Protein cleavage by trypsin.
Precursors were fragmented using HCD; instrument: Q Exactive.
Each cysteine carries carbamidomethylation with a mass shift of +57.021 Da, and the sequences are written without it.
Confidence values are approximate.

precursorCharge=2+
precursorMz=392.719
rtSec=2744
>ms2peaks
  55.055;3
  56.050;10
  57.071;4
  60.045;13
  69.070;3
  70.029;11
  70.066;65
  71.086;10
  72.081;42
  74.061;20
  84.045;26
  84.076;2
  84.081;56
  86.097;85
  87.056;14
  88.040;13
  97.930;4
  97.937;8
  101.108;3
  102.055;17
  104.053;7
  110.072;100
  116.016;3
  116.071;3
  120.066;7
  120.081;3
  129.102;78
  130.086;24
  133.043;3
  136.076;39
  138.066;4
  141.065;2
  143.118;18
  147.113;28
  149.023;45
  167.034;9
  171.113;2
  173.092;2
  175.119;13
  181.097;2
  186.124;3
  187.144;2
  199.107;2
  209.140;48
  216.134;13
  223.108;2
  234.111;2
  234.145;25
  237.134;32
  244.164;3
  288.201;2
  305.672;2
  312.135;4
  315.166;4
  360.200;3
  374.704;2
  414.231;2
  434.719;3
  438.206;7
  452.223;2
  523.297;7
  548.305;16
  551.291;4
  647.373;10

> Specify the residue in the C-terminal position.
Lysine, K.

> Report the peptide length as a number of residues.
Length: 8 residues.

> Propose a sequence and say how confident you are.
- HVSGGISK, probability 0.95

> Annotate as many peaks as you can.
| m/z | ion |
|---|---|
| 110.072 | Imm-H |
| 86.097 | Imm-L/I |
| 129.102 | y1-H2O |
| 84.081 | Imm-K-NH3 |
| 209.140 | a2 |
| 72.081 | Imm-V |
| 237.134 | b2 |
| 147.113 | y1 |
| 234.145 | y2 |
| 130.086 | y1-NH3 |
| 143.118 | GI-CO internal |
| 548.305 | y6 |
| 60.045 | Imm-S |
| 216.134 | y2-H2O |
| 647.373 | y7 |
| 523.297 | a6 |
| 438.206 | b5 |
| 551.291 | b6 |
| 315.166 | SGGI internal |
| 101.108 | Imm-K |
| 171.113 | GI internal |

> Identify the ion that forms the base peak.
What appears at m/z 110.072 is Imm-H, namely the immonium ion of histidine.

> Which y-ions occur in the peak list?
y1, y2, y6 and y7.